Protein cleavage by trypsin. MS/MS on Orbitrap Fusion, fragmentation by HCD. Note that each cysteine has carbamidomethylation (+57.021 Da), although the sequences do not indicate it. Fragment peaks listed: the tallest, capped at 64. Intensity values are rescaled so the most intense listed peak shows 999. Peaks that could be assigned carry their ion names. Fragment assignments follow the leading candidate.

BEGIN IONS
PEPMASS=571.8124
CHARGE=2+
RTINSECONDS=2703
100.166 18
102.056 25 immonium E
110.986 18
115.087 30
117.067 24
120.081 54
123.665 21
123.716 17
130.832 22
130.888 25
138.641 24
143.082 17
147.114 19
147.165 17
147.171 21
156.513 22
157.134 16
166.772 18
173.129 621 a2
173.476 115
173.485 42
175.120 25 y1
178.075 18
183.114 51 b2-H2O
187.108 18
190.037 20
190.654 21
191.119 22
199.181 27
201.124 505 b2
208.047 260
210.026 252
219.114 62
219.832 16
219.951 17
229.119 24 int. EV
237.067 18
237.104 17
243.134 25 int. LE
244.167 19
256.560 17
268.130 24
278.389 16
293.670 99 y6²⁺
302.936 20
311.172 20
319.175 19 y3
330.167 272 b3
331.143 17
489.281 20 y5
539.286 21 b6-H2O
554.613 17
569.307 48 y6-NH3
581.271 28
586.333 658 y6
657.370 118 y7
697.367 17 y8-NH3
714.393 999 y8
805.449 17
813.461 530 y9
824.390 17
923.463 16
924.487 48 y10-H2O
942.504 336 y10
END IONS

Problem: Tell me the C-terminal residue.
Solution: The residue is arginine (R).

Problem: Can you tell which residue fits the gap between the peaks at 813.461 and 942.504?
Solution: A gap of 129.043 fits glutamate (E), residue mass 129.043.

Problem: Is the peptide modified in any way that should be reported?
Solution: Nope.

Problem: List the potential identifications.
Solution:
1. SLEVGAPGLGSR [0.99]

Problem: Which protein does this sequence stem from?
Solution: Carbamoyl phosphate synthase large chain (carB, Q72FQ1), residues 400 to 411.

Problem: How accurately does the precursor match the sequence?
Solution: That is an error of +1.0 ppm, since the calculated m/z is 571.8118.